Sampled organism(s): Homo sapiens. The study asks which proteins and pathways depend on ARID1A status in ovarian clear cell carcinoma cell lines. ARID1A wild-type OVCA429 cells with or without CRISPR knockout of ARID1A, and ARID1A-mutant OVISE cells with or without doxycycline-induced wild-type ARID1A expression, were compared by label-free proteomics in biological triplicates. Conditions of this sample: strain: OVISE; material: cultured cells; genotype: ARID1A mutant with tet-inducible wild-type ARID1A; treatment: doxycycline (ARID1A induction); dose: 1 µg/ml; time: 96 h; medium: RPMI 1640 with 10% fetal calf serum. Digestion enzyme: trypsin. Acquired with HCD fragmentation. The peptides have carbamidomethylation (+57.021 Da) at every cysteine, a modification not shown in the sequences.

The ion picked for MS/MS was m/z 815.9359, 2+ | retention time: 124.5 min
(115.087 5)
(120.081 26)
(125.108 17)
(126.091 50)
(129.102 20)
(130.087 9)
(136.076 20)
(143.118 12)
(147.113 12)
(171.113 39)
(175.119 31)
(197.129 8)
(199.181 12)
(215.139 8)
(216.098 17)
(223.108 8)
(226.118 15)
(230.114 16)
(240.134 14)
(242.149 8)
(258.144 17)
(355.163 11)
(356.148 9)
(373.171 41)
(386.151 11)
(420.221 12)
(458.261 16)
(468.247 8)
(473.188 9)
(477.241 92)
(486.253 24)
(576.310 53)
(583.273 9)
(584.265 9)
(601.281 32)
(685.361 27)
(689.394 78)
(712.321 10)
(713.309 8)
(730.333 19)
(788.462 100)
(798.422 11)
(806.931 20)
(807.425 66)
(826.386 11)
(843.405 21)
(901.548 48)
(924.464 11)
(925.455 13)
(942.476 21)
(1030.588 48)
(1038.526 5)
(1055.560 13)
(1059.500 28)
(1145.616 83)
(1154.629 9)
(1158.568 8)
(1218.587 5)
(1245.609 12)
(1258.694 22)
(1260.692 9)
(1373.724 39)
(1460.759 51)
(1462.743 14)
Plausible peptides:
  [Acetyl]-KSDIDEIVLVGGSTR | 99%
Mods: acetylation on the N-terminus
Share of listed intensity explained: 72%
Cleavages seen: 12 of 14
Protein: Endoplasmic reticulum chaperone BiP (HSPA5, P11021)
Measured neutral mass: 1629.857 Da
Peaks accounted for: 143.118 [a1+] | 171.113 [b1+] | 175.119 [y1+] | 240.134 [b2-H2O+] | 258.144 [b2+] | 355.163 [b3-H2O+] | 356.148 [b3-NH3+] | 373.171 [b3+] | 420.221 [y4+] | 458.261 [a4+] | 468.247 [b4-H2O+] | 473.188 [internal DIDE] | 477.241 [y5+] | 486.253 [b4+] | 576.310 [y6+] | 583.273 [b5-H2O+] | 601.281 [b5+] | 689.394 [y7+] | 788.462 [y8+] | 806.931 [precursor-H2O++] | 807.425 [precursor-NH3++] | 826.386 [b7-NH3+] | 843.405 [b7+] | 901.548 [y9+] | 924.464 [b8-H2O+] | 925.455 [b8-NH3+] | 942.476 [b8+] | 1030.588 [y10+] | 1038.526 [b9-NH3+] | 1055.560 [b9+] | 1145.616 [y11+] | 1154.629 [b10+] | 1258.694 [y12+] | 1373.724 [y13+] | 1460.759 [y14+]